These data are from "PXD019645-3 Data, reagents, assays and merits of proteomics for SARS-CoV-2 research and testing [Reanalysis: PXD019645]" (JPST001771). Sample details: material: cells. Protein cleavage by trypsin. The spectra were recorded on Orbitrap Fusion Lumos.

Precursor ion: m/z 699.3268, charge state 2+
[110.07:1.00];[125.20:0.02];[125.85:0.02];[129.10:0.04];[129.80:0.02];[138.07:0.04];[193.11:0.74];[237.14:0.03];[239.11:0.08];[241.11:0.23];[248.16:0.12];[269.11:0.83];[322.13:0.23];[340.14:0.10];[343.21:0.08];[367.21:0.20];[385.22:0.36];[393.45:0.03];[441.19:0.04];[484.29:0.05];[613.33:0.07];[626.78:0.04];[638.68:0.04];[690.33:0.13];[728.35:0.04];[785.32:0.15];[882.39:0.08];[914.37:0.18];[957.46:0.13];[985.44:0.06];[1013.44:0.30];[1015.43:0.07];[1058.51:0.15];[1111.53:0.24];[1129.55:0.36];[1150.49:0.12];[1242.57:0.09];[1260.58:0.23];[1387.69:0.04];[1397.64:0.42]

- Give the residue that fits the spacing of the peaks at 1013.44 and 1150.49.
  The step is 137.05; histidine (H) has residue mass 137.06 and matches it.

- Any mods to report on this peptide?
  No.

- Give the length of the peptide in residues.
  12 residues long.

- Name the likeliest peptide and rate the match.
  HMATTQDEVHTK (confidence 99%)

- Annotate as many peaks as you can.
  H immonium at 110.07; b2+ at 269.11; precursor+ at 1397.64; y3+ at 385.22; y10+ at 1129.55; b9+ at 1013.44; y10-H2O+ at 1111.53; y11+ at 1260.58; b3-H2O+ at 322.13; a2+ at 241.11; y3-H2O+ at 367.21; b8+ at 914.37; y9+ at 1058.51; b7+ at 785.32; precursor-H2O++ at 690.33; y8+ at 957.46; b10+ at 1150.49; y2+ at 248.16; b3+ at 340.14; y11-H2O+ at 1242.57; int(HT) at 239.11; y5+ at 613.33; a9+ at 985.44; y4+ at 484.29; b4+ at 441.19; y6+ at 728.35; y1-H2O+ at 129.10; int(VH) at 237.14